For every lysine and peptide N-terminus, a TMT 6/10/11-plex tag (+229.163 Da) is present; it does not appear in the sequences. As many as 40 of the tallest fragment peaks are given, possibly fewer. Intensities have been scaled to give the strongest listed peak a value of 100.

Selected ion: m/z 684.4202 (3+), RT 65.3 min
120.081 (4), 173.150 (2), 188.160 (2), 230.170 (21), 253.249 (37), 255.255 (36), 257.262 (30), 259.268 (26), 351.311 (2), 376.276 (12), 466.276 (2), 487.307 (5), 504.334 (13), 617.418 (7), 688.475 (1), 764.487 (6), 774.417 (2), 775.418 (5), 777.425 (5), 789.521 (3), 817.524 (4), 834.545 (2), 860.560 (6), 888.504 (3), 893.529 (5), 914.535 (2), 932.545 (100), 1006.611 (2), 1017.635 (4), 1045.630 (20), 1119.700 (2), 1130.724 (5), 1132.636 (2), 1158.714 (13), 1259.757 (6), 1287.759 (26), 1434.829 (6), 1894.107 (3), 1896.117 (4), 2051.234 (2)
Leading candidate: TKEDIIEFIQK (prob. 99%)
PTMs: only the fixed ones
Formula: C86[13C]12H162N17[15N]3O26
Calculated monoisotopic mass: 2050.2283 Da
Precursor error: +5.1 ppm
Matched intensity: 62%
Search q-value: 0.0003
Precursor neutral mass: 2050.239 Da
Peak labels:
imm F	120.081
tag ion	230.170
y1	376.276
y2-NH3	487.307
y2	504.334
y3	617.418
b2	688.475
y4	764.487
a3	789.521
b3	817.524
y5	893.529
b4-H2O	914.535
b4	932.545
y6	1006.611
a5	1017.635
b5	1045.630
y7	1119.700
a6	1130.724
b6	1158.714
a7	1259.757
b7	1287.759
b8	1434.829
p	2051.234

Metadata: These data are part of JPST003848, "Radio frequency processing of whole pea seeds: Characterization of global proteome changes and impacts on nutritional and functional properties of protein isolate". The material is from Lathyrus oleraceus subsp. oleraceus. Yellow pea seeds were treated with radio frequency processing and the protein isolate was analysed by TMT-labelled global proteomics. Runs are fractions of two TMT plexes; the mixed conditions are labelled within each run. Peptides were produced with trypsin as the protease. Tandem mass spectra were obtained on Q Exactive.